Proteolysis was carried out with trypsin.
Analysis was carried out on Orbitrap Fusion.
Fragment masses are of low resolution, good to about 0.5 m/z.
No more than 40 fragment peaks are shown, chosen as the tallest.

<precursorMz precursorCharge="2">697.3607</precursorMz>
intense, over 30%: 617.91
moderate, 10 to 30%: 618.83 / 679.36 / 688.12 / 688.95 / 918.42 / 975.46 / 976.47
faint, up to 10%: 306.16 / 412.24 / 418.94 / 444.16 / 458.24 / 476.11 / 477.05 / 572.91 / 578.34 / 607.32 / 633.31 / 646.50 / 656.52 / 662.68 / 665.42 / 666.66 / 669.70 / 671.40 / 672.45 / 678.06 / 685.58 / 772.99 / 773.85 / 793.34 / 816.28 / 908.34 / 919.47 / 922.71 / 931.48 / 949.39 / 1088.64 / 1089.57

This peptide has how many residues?
Number of residues: 13.

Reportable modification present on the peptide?
Yes: oxidation on M3.

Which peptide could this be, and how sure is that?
{"GTM[+15.9949]LGPDQPVILH": "near certain, 99%"}

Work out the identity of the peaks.
y11++ 617.91, y8 918.42, y9 975.46, y9 13C 976.47, y8 13C 919.47, y5 578.34, b5 476.11, y10 1088.64, b8 816.28, y10 13C 1089.57, b5-H2O 458.24, b3 306.16

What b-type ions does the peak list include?
b3, b5 and b8.